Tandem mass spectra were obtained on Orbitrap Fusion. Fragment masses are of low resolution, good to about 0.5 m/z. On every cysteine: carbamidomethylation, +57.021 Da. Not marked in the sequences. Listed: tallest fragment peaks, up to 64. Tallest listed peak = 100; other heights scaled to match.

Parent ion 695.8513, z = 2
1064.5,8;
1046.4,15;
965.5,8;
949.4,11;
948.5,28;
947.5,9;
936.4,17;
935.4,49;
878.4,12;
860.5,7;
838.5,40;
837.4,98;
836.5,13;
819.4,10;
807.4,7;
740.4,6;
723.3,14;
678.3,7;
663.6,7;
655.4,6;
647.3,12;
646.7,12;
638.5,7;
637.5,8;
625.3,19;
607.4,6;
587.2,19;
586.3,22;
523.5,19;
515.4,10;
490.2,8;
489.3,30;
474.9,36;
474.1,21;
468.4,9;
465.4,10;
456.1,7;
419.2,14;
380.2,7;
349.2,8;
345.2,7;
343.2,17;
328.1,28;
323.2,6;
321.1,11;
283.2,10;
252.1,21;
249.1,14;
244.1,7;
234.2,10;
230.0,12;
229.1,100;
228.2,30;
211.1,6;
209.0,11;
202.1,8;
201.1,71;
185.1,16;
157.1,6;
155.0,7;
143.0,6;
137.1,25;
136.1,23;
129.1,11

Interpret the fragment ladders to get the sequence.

With a charge of 2+, the precursor at m/z 695.8513 amounts to 1389.688 Da as a neutral molecule.

y series, read from the C-terminus, starting from water plus a proton (19.018):
y 155.0: +136.0 = residues left unassigned
y 252.1: +97.1 = P
y 419.2: +167.1 = residues left unassigned
y 490.2: +71.0 = A
y 587.2: +97.0 = P
y 723.3: +136.1 = residues left unassigned
y 935.4: +212.1 = a gap consistent with D + P, or L/I + V
Interval from the last y ion to the full peptide (MH+): 455.3 = residues left unassigned

Beginning at a proton (1.007), read the b ions from the N-terminus:
b2 229.1: +228.1 = a gap consistent with D + L/I, or E + V, or M + P, or N + N
b3 328.1: +99.0 = V
b4 456.1: +128.0 = K/Q

Putting the steps together: <gap 228.1>V(K/Q)<gap 212.1><gap 136.1>PA<gap 167.1>P<gap 136.0>. This is not a full sequence.

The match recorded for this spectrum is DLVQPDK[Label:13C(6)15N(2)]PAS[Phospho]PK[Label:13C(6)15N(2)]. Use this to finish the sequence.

228.1 Da is DL, whose residues add up to 228.111.
212.1 Da is PD, whose residues add up to 212.080.
136.1 Da is K[Label:13C(6)15N(2)], whose residues add up to 136.109.
167.1 Da is S[Phospho], whose residues add up to 166.998.
136.0 Da is K[Label:13C(6)15N(2)], whose residues add up to 136.109.
Calculated mass 1389.688 Da; observed 1389.688 Da.

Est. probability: 0.99
Peak assignments: y(1)-H2O at 137.1; y(1) at 155.0; a(2) at 201.1; b(2)-H2O at 211.1; b(2) at 229.1; y(2)-H2O at 234.2; y(2) at 252.1; y(3)-H3PO4 at 321.1; b(3) at 328.1; y(3) at 419.2; b(4) at 456.1; y(8)(2+) at 468.4; y(5)-H3PO4 at 489.3; y(4) at 490.2; y(5) at 587.2; y(6)-H3PO4 at 625.3; precursor-H3PO4(2+) at 647.3; y(6) at 723.3; y(7)-H3PO4 at 740.4; y(8)-H3PO4 at 837.4; y(8) at 935.4; y(8) 13C at 936.4; y(9)-H3PO4 at 965.5; y(10)-H3PO4 at 1064.5